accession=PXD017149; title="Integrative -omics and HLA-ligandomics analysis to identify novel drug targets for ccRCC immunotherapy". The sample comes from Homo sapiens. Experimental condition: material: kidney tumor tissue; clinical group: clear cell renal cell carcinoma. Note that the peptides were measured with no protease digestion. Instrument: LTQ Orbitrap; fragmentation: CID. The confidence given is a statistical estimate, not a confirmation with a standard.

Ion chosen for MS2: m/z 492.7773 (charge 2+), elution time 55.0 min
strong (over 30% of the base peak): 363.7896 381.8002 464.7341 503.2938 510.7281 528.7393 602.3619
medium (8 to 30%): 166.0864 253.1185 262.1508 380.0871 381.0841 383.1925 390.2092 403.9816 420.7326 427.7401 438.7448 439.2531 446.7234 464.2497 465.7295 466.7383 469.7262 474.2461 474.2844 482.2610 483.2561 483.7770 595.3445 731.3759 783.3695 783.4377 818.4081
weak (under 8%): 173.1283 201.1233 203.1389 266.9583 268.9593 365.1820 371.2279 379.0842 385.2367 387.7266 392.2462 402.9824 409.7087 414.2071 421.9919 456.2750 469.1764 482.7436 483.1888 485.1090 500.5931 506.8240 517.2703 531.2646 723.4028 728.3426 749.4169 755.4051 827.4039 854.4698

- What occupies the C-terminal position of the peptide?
  That is arginine (R).

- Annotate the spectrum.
  262.15 is y2 +SR | 390.21 is y3 +Q | 503.29 is y4 +I | 602.36 is y5 +V | 387.73 is y7^2 +AT | 383.19 is b4 | 482.26 is b5 +V | 595.34 is b6 +I | 723.40 is b7 +Q | 365.18 is b4-H2O | 464.25 is b5-H2O | 483.78 is parent-H2O^2 | 371.23 is VATV internal

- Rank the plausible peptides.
  [-17.0265]-QVATVIQSR
P(correct): 99%
Competing matches: -

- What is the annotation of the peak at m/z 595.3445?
  It is b6 at m/z 595.3445: the first 6 residues (QVATVI), charge 1+.